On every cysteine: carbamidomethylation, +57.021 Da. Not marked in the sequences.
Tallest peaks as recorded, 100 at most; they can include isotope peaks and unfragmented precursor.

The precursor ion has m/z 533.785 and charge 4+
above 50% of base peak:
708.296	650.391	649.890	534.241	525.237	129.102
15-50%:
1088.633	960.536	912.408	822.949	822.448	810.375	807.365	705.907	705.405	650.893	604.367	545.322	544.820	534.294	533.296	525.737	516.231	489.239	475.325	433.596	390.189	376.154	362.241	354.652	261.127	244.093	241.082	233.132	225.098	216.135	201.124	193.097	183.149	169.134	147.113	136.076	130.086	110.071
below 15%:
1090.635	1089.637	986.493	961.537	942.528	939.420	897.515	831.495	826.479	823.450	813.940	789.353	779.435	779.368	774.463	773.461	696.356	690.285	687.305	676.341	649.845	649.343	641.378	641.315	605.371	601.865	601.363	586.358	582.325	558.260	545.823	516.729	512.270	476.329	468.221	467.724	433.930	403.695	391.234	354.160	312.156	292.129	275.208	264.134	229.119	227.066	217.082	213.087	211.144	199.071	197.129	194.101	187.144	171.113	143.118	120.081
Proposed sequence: M[Oxidation]LDLSEEPIKENIEISKK
Probability: 99%
Mods: oxidation on M1
Formula: C92H158N22O33S
Matched intensity: 48%
Bonds covered: 13 of 17
Measured neutral mass: 2131.111 Da
Marked peaks:
129.102	y1-H2O
130.086	y1-NH3
147.113	y1
197.129	b2-CH4SO
233.132	a2
261.127	b2
275.208	y2
312.156	b3-CH4SO
362.241	y3
376.154	b3
433.596	y11^3
433.930	y11^3 M+1
475.325	y4
476.329	y4 M+1
489.239	b4
512.270	b5-CH4SO
544.820	y9^2
545.322	y9^2 M+1
545.823	y9^2 M+2
558.260	b5-H2O
582.325	int PIKEN
586.358	y5-H2O
601.363	y10^2
601.865	y10^2 M+1
604.367	y5
605.371	y5 M+1
641.315	b6-CH4SO
641.378	y11-NH3^2
649.890	y11^2
650.391	y11^2 M+1
650.893	y11^2 M+2
687.305	b6-H2O
705.405	y12-H2O^2
705.907	y12-H2O^2 M+1
813.940	y14-NH3^2
822.448	y14^2
822.949	y14^2 M+1
823.450	y14^2 M+2
831.495	y7
942.528	y8-H2O
960.536	y8
961.537	y8 M+1
1088.633	y9
1089.637	y9 M+1
1090.635	y9 M+2

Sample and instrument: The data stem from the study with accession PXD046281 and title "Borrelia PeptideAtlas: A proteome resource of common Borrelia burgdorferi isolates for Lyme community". Taxon: Borreliella burgdorferi. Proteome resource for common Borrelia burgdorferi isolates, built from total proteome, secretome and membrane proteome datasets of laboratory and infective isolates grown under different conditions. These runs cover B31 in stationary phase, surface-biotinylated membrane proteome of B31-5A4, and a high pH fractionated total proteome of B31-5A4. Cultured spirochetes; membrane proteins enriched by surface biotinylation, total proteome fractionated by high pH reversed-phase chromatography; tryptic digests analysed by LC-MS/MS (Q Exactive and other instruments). Sample details: run type: fraction series; strain: B31-5A4; extract: total proteome, high pH reversed-phase fractionation; fraction: fraction 13.